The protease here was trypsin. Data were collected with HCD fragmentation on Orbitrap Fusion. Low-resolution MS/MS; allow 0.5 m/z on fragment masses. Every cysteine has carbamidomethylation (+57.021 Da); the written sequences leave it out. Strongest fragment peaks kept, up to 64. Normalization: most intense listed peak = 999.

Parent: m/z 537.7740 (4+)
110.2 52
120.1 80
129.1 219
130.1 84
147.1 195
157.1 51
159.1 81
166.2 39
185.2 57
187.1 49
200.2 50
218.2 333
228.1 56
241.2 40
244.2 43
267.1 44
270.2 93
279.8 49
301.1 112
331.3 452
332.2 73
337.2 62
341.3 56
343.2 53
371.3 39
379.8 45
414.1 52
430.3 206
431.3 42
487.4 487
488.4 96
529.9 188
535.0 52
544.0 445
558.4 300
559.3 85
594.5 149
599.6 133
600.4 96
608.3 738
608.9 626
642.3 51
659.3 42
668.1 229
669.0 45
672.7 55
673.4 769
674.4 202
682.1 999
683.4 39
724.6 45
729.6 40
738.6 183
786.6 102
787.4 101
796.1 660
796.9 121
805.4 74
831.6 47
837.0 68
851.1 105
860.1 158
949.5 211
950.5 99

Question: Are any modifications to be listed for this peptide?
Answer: No, nothing to report.

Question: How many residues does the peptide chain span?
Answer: 19 residues in total.

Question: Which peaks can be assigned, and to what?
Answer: 147.1 is y1 +K | 218.2 is y2 +A | 331.3 is y3 +I | 166.2 is y3(2+) | 430.3 is y4 +V | 487.4 is y5 +G | 244.2 is y5(2+) | 558.4 is y6 +A | 673.4 is y7 +D | 786.6 is y8 +L | 949.5 is b8 | 544.0 is b9(2+) +H | 608.3 is b10(2+) +E | 831.6 is b14(2+) | 860.1 is b15(2+) +G | 668.1 is b18(3+) +VIA | 129.1 is y1-H2O | 200.2 is y2-H2O | 241.2 is b2-NH3 | 851.1 is b15-H2O(2+) | 682.1 is y12(2+) or b11(2+) | 738.6 is y13(2+) or b12(2+) | 796.1 is y14(2+) or b13(2+) | 120.1 is Imm-F | 431.3 is y4 M+1 | 488.4 is y5 M+1 | 559.3 is y6 M+1 | 674.4 is y7 M+1 | 950.5 is b8 M+1

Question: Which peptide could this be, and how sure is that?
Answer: TREGNDLYHEFLDAGVIAK [high, 99%]

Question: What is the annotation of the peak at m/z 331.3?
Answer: It is y3 at m/z 331.3: the last 3 residues (IAK), charge 1+.